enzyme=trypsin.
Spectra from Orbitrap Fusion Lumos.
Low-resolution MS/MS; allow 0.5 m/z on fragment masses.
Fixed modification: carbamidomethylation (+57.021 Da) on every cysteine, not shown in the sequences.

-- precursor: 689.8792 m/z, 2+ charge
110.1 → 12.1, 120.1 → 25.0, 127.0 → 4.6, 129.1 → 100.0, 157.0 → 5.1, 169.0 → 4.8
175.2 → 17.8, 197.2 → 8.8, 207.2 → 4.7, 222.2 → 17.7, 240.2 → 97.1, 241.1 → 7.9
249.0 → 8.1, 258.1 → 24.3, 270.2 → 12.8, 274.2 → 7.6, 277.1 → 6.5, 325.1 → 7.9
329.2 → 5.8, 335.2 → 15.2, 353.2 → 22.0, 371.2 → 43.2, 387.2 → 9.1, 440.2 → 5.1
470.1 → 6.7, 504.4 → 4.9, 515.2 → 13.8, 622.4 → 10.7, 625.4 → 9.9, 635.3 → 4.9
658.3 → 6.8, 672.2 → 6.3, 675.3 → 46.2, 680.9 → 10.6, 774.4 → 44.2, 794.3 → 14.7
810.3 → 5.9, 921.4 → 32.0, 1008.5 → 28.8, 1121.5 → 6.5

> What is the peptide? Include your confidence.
{"EKISFVCQIVR": 0.99}

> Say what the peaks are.
120.1 [immonium F], 157.0 [y1-H2O], 175.2 [y1], 240.2 [b2-H2O], 258.1 [b2], 274.2 [y2], 353.2 [b3-H2O], 371.2 [b3], 387.2 [y3], 440.2 [b4-H2O], 515.2 [y4], 625.4 [y10^2+], 658.3 [y5-NH3], 675.3 [y5], 680.9 [prec-H2O^2+], 774.4 [y6], 921.4 [y7], 1008.5 [y8], 1121.5 [y9]

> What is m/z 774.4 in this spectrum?
m/z 774.4 is identified as y6, representing the last 6 residues (VCQIVR), charge 1+.

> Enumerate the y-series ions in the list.
y1, y2, y3, y4, y5, y6, y7, y8, y9 and y10.

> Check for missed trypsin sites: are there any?
The sequence shows 1: after K2.

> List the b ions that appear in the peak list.
b2 and b3.